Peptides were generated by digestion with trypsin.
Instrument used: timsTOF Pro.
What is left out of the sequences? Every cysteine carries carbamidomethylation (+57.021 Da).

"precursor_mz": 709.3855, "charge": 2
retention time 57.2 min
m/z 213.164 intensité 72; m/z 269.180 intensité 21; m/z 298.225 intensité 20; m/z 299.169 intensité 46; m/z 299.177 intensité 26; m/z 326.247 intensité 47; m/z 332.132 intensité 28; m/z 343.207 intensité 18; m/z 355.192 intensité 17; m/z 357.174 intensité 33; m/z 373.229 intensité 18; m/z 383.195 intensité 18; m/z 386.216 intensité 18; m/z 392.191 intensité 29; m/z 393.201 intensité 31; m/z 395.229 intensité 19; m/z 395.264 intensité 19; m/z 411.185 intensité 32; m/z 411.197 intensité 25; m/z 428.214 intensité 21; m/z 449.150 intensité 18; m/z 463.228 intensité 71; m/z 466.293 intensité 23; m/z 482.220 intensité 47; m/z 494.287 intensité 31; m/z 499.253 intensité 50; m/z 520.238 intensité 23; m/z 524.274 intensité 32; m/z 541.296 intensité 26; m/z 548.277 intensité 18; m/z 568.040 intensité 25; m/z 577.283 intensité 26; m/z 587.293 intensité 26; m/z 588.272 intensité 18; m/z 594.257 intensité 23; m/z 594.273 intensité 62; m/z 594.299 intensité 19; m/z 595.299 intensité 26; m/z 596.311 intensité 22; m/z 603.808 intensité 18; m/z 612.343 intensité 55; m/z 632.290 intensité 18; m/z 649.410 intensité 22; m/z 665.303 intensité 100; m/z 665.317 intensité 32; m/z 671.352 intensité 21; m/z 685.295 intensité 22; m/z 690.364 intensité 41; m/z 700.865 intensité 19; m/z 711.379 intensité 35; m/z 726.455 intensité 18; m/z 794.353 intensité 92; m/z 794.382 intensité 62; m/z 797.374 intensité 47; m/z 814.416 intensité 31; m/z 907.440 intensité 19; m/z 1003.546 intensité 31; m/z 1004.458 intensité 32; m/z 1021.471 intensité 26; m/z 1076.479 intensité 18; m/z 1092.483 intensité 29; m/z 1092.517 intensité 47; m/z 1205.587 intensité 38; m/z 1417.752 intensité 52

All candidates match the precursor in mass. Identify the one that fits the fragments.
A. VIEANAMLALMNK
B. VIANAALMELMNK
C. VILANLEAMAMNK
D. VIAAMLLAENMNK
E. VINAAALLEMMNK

Answer C: VILANLEAMAMNK. Matched b and y ion counts: 3 for A, 3 for B, 11 for C, 3 for D and 3 for E.

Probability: 0.99
Assigned peaks: y3 at 392.191, y4 at 463.228, y5 at 594.273, y6 at 665.317, y7 at 794.353, y8 at 907.440, y9 at 1021.471, y10 at 1092.517, y11 at 1205.587, b2 at 213.164, b3 at 326.247, y9-NH3 at 1004.458, y11-H2O^2+ at 594.299, precursor-NH3^2+ at 700.865, precursor at 1417.752, internal LAN at 299.169, internal NLE at 357.174, internal ANLE at 428.214